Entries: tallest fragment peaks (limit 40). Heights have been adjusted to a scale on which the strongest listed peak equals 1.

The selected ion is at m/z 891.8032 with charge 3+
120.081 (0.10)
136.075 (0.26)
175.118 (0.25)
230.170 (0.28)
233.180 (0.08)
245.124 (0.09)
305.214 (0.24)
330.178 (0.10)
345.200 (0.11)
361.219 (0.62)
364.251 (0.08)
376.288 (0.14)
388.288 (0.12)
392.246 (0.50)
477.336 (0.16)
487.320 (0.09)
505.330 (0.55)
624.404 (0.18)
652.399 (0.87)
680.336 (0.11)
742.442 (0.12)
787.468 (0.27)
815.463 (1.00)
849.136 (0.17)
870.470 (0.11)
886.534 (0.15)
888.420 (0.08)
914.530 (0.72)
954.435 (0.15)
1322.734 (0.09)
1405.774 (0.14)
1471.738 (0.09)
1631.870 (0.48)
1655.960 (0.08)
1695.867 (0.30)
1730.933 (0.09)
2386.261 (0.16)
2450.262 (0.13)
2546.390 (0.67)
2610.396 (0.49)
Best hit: [TMTpro]-SIFYVPEM[Oxidation]K[TMTpro]PSM[Oxidation]FDVSR 0.99
Molecular formula: C109[13C]14H191N23[15N]4O34S2
Calculated mass: 2672.3839 Da
Precursor mass error: +1.4 ppm
Share of listed intensity explained: 66%
Cleavages seen: 8 of 16
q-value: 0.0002
Source protein: Heat shock protein 75 kDa, mitochondrial (Trap1, Q9CQN1)
Location: 343-359
Taxon: Mus musculus
Order not shown by the fragments: P6-K9, P10-D14, V15-S16
Peak labels: y1 175.118; y3 361.219; y8 954.435; b1 392.246; b2 505.330; b3 652.399; b4 815.463; b5 914.530; y2-NH3 245.124; y9-CH4SO 1322.734; y12-CH4SO 1695.867; b2-H2O 487.320; b9-CH4SO 1655.960; a1 364.251; a2 477.336; a3 624.404; a4 787.468; a5 886.534; precursor-CH4SO+++ 870.470; imm. F 120.081; imm. Y 136.075; cleaved tag 305.214

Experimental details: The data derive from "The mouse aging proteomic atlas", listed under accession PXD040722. The sample comes from Mus musculus. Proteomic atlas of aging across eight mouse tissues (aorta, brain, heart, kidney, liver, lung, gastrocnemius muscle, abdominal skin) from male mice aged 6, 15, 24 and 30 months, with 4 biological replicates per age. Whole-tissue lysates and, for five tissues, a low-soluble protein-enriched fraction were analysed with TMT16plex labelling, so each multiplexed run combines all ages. Experimental condition: strain: C57BL/6J; genotype: wild type; mixed in run: ages 6, 15, 24 and 30 months. The proteins had been digested by trypsin. Acquisition instrument: Orbitrap Fusion Lumos.